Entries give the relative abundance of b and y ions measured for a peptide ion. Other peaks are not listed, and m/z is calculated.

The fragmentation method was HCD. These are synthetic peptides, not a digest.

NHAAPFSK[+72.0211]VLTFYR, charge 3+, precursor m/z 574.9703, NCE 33
175.119 / 53% <y(1)>; 243.129 / 7% <y(3)(2+)>; 252.109 / 17% <b(2)>
323.146 / 27% <b(3)>; 338.182 / 12% <y(2)>; 394.183 / 70% <b(4)>
485.251 / 24% <y(3)>; 543.303 / 8% <y(8)(2+)>; 586.298 / 64% <y(4)>
638.305 / 21% <b(6)>; 699.382 / 100% <y(5)>; 725.337 / 9% <b(7)>
798.451 / 58% <y(6)>; 925.453 / 18% <b(8)>; 1024.521 / 8% <b(9)>
1085.599 / 6% <y(8)>

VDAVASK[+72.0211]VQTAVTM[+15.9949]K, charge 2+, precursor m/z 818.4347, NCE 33
147.113 / 6% <y(1)>; 215.103 / 37% <b(2)>; 286.140 / 100% <b(3)>
294.148 / 9% <y(2)>; 385.208 / 8% <b(4)>; 395.196 / 29% <y(3)>
456.245 / 6% <b(5)>; 494.264 / 14% <y(4)>; 565.301 / 9% <y(5)>
666.349 / 15% <y(6)>; 743.393 / 7% <b(7)>; 794.408 / 15% <y(7)>
842.462 / 3% <b(8)>; 893.476 / 22% <y(8)>; 1093.592 / 10% <y(9)>
1180.624 / 28% <y(10)>; 1251.661 / 27% <y(11)>

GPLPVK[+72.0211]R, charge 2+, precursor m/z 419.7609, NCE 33
155.081 / 53% <b(2)>; 175.119 / 11% <y(1)>; 268.166 / 3% <b(3)>
286.182 / 13% <y(4)(2+)>; 342.724 / 1% <y(5)(2+)>; 365.218 / 1% <b(4)>
375.235 / 5% <y(2)>; 391.250 / 1% <y(6)(2+)>; 474.303 / 8% <y(3)>
571.356 / 100% <y(4)>; 684.440 / 15% <y(5)>; 781.493 / 1% <y(6)>

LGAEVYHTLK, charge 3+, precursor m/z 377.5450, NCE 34
147.113 / 81% <y(1)>; 171.113 / 35% <b(2)>; 242.150 / 6% <b(3)>
249.655 / 10% <y(4)(2+)>; 260.197 / 27% <y(2)>; 331.187 / 13% <y(5)(2+)>
361.245 / 90% <y(3)>; 380.721 / 9% <y(6)(2+)>; 445.243 / 4% <y(7)(2+)>
480.761 / 4% <y(8)(2+)>; 498.303 / 83% <y(4)>; 661.367 / 100% <y(5)>
760.435 / 60% <y(6)>; 889.478 / 33% <y(7)>

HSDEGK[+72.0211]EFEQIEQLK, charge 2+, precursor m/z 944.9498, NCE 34
147.113 / 72% <y(1)>; 225.098 / 100% <b(2)>; 260.197 / 69% <y(2)>
340.125 / 22% <b(3)>; 517.298 / 37% <y(4)>; 726.305 / 35% <b(6)>
855.348 / 46% <b(7)>; 1131.459 / 26% <b(9)>; 1259.517 / 41% <b(10)>

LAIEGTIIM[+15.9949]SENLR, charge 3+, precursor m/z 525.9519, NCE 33
175.119 / 12% <y(1)>; 185.128 / 92% <b(2)>; 298.213 / 12% <b(3)>
402.246 / 5% <y(3)>; 427.255 / 4% <b(4)>; 496.266 / 12% <y(8)(2+)>
575.300 / 100% <y(10)(2+)>; 639.822 / 75% <y(11)(2+)>; 696.364 / 55% <y(12)(2+)>
878.440 / 2% <y(7)>; 991.524 / 37% <y(8)>; 1149.593 / 81% <y(10)>
1278.636 / 12% <y(11)>

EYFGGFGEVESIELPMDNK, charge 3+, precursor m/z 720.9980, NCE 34
147.113 / 21% <y(1)>; 261.156 / 23% <y(2)>; 376.183 / 14% <y(3)>
507.223 / 9% <y(4)>; 604.276 / 100% <y(5)>; 717.360 / 25% <y(6)>
846.403 / 25% <y(7)>; 887.357 / 11% <b(8)>; 1046.519 / 12% <y(9)>
1175.561 / 8% <y(10)>

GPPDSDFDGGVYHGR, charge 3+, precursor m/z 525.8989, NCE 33
155.081 / 77% <b(2)>; 175.119 / 23% <y(1)>; 185.103 / 5% <y(3)(2+)>
232.140 / 41% <y(2)>; 252.134 / 4% <b(3)>; 266.635 / 9% <y(4)(2+)>
316.169 / 3% <y(5)(2+)>; 344.680 / 4% <y(6)(2+)>; 367.161 / 3% <b(4)>
369.199 / 44% <y(3)>; 373.191 / 13% <y(7)(2+)>; 430.704 / 10% <y(8)(2+)>
504.238 / 11% <y(9)(2+)>; 532.263 / 76% <y(4)>; 561.752 / 5% <y(10)(2+)>
569.220 / 2% <b(6)>; 605.268 / 24% <y(11)(2+)>; 631.331 / 13% <y(5)>
662.781 / 19% <y(12)(2+)>; 688.353 / 24% <y(6)>; 711.308 / 88% <y(13)(2+)>
745.374 / 100% <y(7)>; 860.401 / 76% <y(8)>; 888.337 / 3% <b(9)>
945.358 / 2% <b(10)>; 1007.469 / 44% <y(9)>; 1122.496 / 20% <y(10)>
1209.528 / 41% <y(11)>; 1324.555 / 37% <y(12)>

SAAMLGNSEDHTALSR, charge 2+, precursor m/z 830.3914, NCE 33
159.076 / 24% <b(2)>; 175.119 / 10% <y(1)>; 230.114 / 82% <b(3)>
262.151 / 10% <y(2)>; 361.154 / 21% <b(4)>; 375.235 / 8% <y(3)>
446.272 / 10% <y(4)>; 474.238 / 7% <b(5)>; 508.244 / 3% <y(9)(2+)>
547.320 / 8% <y(5)>; 565.265 / 2% <y(10)(2+)>; 593.776 / 16% <y(11)(2+)>
650.318 / 17% <y(12)(2+)>; 684.379 / 39% <y(6)>; 715.838 / 11% <y(13)(2+)>
743.336 / 3% <b(15)(2+)>; 751.357 / 7% <y(14)(2+)>; 799.406 / 12% <y(7)>
928.448 / 12% <y(8)>; 1015.480 / 26% <y(9)>; 1113.463 / 2% <b(11)>
1129.523 / 23% <y(10)>; 1186.545 / 100% <y(11)>; 1214.511 / 3% <b(12)>
1299.629 / 43% <y(12)>; 1398.632 / 1% <b(14)>; 1430.669 / 8% <y(13)>
1501.706 / 2% <y(14)>

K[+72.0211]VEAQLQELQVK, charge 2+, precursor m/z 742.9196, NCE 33
147.113 / 10% <y(1)>; 246.181 / 13% <y(2)>; 300.192 / 52% <b(2)>
374.240 / 18% <y(3)>; 429.234 / 43% <b(3)>; 487.324 / 28% <y(4)>
499.761 / 2% <b(8)(2+)>; 500.271 / 10% <b(4)>; 616.366 / 23% <y(5)>
628.330 / 6% <b(5)>; 741.414 / 5% <b(6)>; 744.425 / 30% <y(6)>
857.509 / 36% <y(7)>; 869.473 / 3% <b(7)>; 985.568 / 22% <y(8)>
998.515 / 4% <b(8)>; 1056.605 / 47% <y(9)>; 1111.599 / 2% <b(9)>
1185.647 / 100% <y(10)>; 1284.716 / 19% <y(11)>